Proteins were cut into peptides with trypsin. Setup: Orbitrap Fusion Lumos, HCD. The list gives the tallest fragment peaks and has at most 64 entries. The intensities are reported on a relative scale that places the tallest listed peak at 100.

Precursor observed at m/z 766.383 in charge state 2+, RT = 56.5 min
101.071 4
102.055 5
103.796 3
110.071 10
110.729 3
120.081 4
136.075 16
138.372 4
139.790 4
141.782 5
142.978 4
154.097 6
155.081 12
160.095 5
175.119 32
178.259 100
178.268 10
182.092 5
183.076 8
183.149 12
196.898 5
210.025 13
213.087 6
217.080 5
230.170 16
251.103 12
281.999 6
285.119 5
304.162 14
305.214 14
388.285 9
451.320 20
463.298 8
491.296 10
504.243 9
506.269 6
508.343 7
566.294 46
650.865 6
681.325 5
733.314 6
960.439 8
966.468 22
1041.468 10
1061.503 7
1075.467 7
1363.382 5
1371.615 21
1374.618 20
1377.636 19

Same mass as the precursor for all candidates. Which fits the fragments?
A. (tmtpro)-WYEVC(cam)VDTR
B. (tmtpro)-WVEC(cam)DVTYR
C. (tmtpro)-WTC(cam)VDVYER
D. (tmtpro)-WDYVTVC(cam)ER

C, i.e. (tmtpro)-WTC(cam)VDVYER.

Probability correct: 98%
Peak assignments: 175.119 (y1), 304.162 (y2), 566.294 (y4), 681.325 (y5), 1041.468 (y8), 491.296 (b1), 966.468 (b5), 463.298 (a1), 102.055 (immonium E), 136.075 (immonium Y), 305.214 (tag ion)